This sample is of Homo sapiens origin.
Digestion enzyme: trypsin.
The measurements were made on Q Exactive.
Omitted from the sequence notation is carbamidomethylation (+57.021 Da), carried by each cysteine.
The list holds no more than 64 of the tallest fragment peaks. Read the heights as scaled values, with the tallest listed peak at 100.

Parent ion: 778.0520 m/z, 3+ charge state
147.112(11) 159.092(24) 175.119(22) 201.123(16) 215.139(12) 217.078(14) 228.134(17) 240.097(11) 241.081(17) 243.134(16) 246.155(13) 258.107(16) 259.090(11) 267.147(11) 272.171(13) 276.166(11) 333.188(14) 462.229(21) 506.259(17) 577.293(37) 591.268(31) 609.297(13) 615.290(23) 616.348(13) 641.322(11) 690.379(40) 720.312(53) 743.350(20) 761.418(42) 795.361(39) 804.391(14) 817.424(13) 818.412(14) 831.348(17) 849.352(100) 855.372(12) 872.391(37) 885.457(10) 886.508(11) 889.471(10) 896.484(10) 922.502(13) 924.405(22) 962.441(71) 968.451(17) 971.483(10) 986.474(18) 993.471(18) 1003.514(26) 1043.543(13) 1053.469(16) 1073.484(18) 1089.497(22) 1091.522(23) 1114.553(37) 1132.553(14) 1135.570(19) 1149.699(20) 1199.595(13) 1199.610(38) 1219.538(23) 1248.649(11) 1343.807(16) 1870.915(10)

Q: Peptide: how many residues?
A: It contains 20 residues.

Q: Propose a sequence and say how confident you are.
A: VQEQLSSLWEENQALATQ[+0.9840]TR
Probability correct: 0.95
Not ruled out: nothing close

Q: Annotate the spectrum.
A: 761.418 [y7+]; 690.379 [y6+]; 1114.553 [y10-H2O+]; 577.293 [y5+]; 1003.514 [y9+]; 159.092 [imm W]; 175.119 [y1+]; 228.134 [b2+]; 506.259 [y4+]; 1132.553 [y10+]; 276.166 [y2+]; 885.457 [b8+]; 889.471 [y8+]